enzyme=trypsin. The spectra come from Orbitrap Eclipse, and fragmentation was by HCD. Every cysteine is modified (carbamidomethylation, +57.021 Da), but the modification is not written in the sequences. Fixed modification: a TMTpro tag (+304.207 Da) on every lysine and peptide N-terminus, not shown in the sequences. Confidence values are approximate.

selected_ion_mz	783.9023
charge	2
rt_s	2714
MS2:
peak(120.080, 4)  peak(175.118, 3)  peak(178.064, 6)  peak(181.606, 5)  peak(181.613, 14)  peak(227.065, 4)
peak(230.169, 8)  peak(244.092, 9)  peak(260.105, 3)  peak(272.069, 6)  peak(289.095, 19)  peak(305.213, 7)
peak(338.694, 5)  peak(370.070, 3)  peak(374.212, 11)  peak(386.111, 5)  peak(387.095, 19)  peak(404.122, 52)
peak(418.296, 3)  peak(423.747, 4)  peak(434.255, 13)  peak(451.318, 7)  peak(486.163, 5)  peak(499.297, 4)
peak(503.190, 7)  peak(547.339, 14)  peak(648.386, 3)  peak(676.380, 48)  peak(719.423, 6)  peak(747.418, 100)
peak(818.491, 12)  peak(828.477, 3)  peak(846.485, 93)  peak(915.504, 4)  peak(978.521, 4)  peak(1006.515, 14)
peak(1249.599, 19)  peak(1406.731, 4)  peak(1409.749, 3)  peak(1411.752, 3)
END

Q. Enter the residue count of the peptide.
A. Number of residues: 11.

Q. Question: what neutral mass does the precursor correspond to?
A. 1565.790 Da. Working: subtract the proton mass 1.00728 from the m/z, then multiply by 2.

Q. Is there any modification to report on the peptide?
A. Modifications to report: none.

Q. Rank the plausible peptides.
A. ELEAVCQDVLS [secure]

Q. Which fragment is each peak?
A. 434.26 [b1], 547.34 [b2], 676.38 [b3], 747.42 [b4], 846.49 [b5], 1006.52 [b6], 1249.60 [b8], 828.48 [b5-H2O], 648.39 [a3], 719.42 [a4], 818.49 [a5], 978.52 [a6], 244.09 [int(QD)], 260.11 [int(VC)], 289.10 [int(CQ)], 404.12 [int(CQD)], 503.19 [int(VCQD)], 305.21 [whole tag]

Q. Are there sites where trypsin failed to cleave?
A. Missed sites: 0.

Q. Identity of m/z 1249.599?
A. m/z 1249.599 is identified as b8, representing the first 8 residues (ELEAVCQD), charge 1+.